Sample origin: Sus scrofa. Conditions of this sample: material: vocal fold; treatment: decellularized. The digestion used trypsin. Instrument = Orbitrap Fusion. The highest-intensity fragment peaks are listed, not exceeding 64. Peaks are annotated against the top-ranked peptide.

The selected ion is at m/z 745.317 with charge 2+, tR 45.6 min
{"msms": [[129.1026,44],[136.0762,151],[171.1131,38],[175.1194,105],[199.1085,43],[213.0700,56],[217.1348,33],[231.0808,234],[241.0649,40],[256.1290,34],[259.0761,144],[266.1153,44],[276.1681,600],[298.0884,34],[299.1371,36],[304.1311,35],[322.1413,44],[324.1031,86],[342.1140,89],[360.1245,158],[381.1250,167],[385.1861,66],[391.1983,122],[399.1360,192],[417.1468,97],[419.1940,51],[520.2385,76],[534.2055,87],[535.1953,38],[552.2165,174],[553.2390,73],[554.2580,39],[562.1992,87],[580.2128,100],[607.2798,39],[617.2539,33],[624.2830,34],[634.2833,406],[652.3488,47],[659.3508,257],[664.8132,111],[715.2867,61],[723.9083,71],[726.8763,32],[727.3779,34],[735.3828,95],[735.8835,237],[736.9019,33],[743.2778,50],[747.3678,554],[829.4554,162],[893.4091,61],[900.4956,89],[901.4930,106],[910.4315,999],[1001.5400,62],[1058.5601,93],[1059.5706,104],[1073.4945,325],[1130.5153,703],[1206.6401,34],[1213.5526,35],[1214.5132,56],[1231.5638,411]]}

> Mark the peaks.
y1 +R = 175.1194, y2 +T = 276.1681, y3 +D = 391.1983, y4 +E = 520.2385, y5 +N = 634.2833, y6 +L = 747.3678, y7 +Y = 910.4315, y8 +Y = 1073.4945, y9 +G = 1130.5153, y10 +T = 1231.5638, y11++ +P = 664.8132, b2 +C(+58.01)P = 259.0761, b3 +T = 360.1245, b4 +G = 417.1468, b5 +Y = 580.2128, b6 +Y = 743.2778, y5-NH3 = 617.2539, y7-NH3 = 893.4091, y10-H2O = 1213.5526, y10-H2O++ = 607.2798, b2-H2O = 241.0649, b3-H2O = 342.1140, b4-H2O = 399.1360, b5-H2O = 562.1992, a2 = 231.0808, a5 = 552.2165, internal PT-CO = 171.1131, internal PT = 199.1085, internal PTG = 256.1290, internal TGY-H2O = 304.1311, internal TGY = 322.1413, internal PTGY = 419.1940, immonium Y = 136.0762

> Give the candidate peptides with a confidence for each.
C(+58.01)PTGYYLNEDTR (99%)

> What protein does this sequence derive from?
Fibrillin-1 (FBN1, Q9TV36), residues 1633 to 1644 (shared; other genes: 8).

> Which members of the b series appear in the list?
b2, b3, b4, b5 and b6.

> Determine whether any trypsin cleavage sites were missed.
It has none.

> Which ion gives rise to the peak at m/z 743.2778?
For m/z 743.2778, the assignment is b6: the first 6 residues (CPTGYY), charge 1+.